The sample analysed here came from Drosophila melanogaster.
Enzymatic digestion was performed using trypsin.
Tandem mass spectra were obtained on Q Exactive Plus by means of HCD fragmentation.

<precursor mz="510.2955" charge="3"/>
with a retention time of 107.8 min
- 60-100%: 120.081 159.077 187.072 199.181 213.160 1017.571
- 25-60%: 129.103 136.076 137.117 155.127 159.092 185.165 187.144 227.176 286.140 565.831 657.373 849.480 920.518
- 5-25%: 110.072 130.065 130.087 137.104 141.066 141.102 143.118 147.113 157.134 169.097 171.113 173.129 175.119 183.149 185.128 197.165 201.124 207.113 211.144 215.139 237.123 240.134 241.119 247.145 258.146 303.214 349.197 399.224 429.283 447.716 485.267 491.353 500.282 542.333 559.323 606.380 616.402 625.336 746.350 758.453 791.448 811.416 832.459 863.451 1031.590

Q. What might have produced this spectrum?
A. DAVLIPAGWDSLK[+8.0142]K[+8.0142]
Match confidence: confident

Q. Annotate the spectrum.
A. y1 (155.127); y4 (491.353); y5 (606.380); y7 (849.480); y8 (920.518); y9 (1017.571); y10++ (565.831); b2 (187.072); b3 (286.140); b4 (399.224); y1-H2O (137.117); y7-NH3 (832.459); y9-H2O++ (500.282); a2 (159.077); a3 (258.146); imm. W (159.092)

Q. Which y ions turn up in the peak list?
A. y1, y4, y5, y7, y8, y9 and y10.